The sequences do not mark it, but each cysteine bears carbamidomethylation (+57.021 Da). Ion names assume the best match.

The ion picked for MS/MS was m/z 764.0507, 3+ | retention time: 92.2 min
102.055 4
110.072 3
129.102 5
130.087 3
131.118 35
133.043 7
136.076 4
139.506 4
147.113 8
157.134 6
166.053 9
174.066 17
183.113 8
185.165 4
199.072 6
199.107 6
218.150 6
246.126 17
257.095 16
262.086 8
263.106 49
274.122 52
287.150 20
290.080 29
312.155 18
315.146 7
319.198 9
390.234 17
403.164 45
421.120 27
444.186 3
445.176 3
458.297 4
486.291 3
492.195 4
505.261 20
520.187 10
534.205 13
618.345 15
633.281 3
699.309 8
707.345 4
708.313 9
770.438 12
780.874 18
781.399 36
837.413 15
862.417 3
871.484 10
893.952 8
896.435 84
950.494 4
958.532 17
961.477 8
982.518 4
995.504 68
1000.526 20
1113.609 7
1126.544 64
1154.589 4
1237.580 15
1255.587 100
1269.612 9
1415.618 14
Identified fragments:
- Imm-E, 102.055
- Imm-H, 110.072
- y1, 166.053
- y2-CH4SO, 199.107
- y2, 263.106
- b4, 505.261
- b13-H2O(2+), 707.345
- b14(2+), 780.874
- b15(2+), 837.413
- b7, 862.417
- b16(2+), 893.952
- b17(2+), 950.494
- b8, 961.477
Candidate sequences:
  HNRPEVEVPNTSAELLLQPM[Oxidation] (75%)
Observed mass: 2289.130 Da

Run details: Digestion enzyme: trypsin. The fragments were produced by HCD.